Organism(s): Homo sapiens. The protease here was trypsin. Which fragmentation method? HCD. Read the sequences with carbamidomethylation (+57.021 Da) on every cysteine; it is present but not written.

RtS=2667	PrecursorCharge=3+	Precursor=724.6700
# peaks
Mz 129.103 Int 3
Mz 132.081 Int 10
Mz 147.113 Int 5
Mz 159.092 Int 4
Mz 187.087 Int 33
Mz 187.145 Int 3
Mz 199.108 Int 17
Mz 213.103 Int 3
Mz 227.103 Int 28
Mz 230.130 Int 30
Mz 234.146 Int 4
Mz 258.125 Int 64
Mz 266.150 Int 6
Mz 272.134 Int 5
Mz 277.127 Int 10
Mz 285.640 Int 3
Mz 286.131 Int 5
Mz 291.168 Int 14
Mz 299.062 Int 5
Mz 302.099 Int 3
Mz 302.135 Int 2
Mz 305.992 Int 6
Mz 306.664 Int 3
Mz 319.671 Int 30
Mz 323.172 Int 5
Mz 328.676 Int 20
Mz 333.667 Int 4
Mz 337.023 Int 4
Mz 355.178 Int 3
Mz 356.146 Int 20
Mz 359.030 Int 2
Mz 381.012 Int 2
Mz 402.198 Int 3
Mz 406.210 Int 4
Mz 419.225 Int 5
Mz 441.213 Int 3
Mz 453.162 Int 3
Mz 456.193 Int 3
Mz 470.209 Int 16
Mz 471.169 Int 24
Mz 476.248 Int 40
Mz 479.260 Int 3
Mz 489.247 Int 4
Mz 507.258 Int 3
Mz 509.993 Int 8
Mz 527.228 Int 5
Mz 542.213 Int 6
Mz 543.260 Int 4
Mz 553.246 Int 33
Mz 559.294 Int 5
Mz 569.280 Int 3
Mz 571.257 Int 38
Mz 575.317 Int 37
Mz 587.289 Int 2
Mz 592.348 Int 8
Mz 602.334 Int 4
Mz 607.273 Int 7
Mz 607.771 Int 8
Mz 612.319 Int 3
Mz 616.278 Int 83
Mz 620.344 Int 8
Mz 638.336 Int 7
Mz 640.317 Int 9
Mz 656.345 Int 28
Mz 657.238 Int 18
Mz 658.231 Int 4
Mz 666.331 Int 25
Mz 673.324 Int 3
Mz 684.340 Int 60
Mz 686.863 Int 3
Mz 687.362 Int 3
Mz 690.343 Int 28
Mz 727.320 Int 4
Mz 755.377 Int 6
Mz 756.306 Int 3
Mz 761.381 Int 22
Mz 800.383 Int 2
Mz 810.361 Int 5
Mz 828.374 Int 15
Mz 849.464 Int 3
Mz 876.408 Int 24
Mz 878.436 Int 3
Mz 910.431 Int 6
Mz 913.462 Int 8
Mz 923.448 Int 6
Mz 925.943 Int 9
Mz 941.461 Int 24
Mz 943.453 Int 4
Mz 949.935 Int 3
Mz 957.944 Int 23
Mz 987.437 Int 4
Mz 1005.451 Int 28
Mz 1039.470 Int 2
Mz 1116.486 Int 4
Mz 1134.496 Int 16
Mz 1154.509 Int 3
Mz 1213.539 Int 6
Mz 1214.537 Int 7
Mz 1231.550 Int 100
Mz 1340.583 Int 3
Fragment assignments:
129.103,y1-H2O+
147.113,y1+
159.092,imm(W)
199.108,internal PE-CO
227.103,internal PE
230.130,a2+
234.146,y2+
258.125,b2+
266.150,internal PPA
291.168,y3+
302.099,internal DAD
323.172,internal PPAG
355.178,b3+
356.146,internal PEE
402.198,y4-NH3+
419.225,y4+
470.209,internal PPAGM[Oxidation]
476.248,y5+
542.213,internal PEEDA
571.257,internal PPAGM[Oxidation]T
575.317,y6+
587.289,internal PAGM[Oxidation]TI
607.273,y12-H2O++
607.771,y12-H2O++ isotope
616.278,y12++
657.238,internal PEEDAD
673.324,y7-NH3+
690.343,y7+
727.320,b7+
761.381,y8+
800.383,a8+
810.361,b8-H2O+
828.374,b8+
876.408,y9+
913.462,a9+
923.448,b9-H2O+
925.943,y19-CH4SO++
941.461,b9+
957.944,y19++
987.437,y10-H2O+
1005.451,y10+
1116.486,y11-H2O+
1134.496,y11+
1213.539,y12-H2O+
1214.537,y12-H2O+ isotope
1231.550,y12+
Peptide matches: {"AWPPAGM[Oxidation]TIPEEDADVGQGSK": "confident"}
Molecular formula: C93H142N24O34S; Theoretical neutral mass: 2170.9841 Da; Backbone bonds with an ion: 16 of 20; From protein: Aryl hydrocarbon receptor nuclear translocator 2 (ARNT2, Q9HBZ2); Position in protein: 288-308; Species: Homo sapiens; Stretches of unproven order: A1-W2, P4-M7